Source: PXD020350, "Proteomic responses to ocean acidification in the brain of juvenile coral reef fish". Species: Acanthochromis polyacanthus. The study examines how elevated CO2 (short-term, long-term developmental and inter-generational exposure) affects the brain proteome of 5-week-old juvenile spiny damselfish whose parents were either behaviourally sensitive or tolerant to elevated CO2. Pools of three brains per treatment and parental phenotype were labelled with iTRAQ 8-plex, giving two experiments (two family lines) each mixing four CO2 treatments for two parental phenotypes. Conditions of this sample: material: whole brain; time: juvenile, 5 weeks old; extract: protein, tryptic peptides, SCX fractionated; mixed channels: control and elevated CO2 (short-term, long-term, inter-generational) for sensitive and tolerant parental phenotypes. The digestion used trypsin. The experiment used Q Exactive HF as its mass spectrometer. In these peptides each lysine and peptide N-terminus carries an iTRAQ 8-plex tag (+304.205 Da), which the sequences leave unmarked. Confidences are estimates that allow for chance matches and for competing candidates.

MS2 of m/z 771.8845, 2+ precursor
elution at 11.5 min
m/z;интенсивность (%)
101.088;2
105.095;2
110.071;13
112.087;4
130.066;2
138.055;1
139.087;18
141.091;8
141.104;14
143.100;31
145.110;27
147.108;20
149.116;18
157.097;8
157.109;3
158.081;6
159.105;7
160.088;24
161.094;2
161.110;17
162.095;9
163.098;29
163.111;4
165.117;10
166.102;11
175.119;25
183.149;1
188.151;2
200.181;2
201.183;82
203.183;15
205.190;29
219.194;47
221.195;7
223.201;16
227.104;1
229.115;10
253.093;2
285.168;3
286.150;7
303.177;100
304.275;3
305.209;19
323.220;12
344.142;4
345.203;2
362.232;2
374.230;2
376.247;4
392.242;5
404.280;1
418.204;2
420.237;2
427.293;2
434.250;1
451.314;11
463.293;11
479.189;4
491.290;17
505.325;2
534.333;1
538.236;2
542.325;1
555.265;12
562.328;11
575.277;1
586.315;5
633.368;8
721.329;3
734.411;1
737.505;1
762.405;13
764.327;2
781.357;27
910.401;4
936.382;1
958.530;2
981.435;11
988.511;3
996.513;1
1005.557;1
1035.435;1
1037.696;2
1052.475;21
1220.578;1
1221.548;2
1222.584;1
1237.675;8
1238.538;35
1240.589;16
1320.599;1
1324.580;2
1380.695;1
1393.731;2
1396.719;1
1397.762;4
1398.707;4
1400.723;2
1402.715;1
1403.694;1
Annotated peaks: 175.119: y1 | 303.177: y2 | 418.204: y3 | 555.265: y4 | 781.357: y6 | 910.401: y7 | 981.435: y8 | 1052.475: y9 | 491.290: b1 | 562.328: b2 | 633.368: b3 | 762.405: b4 | 988.511: b6 | 1240.589: b8 | 157.109: y1-H2O | 285.168: y2-H2O | 286.150: y2-NH3 | 538.236: y4-NH3 | 764.327: y6-NH3 | 1222.584: b8-H2O | 463.293: a1 | 534.333: a2 | 734.411: a4 | 479.189: int(PEHD) | 110.071: imm H | 112.087: imm R-NH3
Proposed sequence: WAAEPEHDQR
Conf.: almost certain, 99%
Runners-up: none in contention
Calculated mass: 1541.7530 Da
Mass error: +1.0 ppm
Explained intensity: 33%
Backbone bonds with an ion: 8 of 9